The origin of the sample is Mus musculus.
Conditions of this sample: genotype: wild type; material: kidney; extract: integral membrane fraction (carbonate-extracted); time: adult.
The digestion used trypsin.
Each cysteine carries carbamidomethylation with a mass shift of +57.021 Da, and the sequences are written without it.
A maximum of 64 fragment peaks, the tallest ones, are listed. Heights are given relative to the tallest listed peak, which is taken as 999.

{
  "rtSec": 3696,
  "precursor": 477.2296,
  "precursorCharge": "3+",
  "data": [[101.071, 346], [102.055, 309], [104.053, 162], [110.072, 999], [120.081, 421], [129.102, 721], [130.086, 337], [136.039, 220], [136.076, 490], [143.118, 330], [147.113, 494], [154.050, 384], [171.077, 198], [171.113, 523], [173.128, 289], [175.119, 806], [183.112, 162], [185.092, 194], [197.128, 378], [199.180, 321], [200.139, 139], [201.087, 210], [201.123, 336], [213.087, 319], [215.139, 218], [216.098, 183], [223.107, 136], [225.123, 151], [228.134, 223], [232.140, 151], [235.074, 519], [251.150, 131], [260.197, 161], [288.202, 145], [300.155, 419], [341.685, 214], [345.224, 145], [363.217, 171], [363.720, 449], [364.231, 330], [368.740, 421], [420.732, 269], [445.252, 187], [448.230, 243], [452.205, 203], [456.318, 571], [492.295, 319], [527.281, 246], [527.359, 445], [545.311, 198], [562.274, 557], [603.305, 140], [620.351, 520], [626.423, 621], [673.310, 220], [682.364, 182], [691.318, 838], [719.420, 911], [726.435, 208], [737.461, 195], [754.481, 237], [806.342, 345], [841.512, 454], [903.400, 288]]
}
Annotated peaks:
- 175.119: y(1)
- 288.202: y(2)
- 448.230: y(3)
- 562.274: y(4)
- 691.318: y(5)
- 806.342: y(6)
- 903.400: y(7)
- 452.205: y(7)++
- 171.113: b(2)
- 300.155: b(3)
- 527.281: b(5)
- 673.310: y(5)-H2O
- 143.118: a(2)
- 102.055: Imm-E
Proposed sequence: VAELNPDENCIR, 99%
Modifications: only the fixed ones
Matched intensity: 25%
Bonds covered: 9 of 11
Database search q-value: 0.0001
Source protein: Sulfide:quinone oxidoreductase, mitochondrial (Sqor, Q9R112)
Location: 118-129
Observed mass: 1428.667 Da
Residues whose order the peaks leave open: V1-A2, L4-N5
Another precursor seems to contribute: LSQVAPVLK (2+), giving y(1) 147.113, b(2) 201.123, y(2) 260.197, y(4) 456.318, y(6) 626.423, y(7) 754.481, y(8) 841.512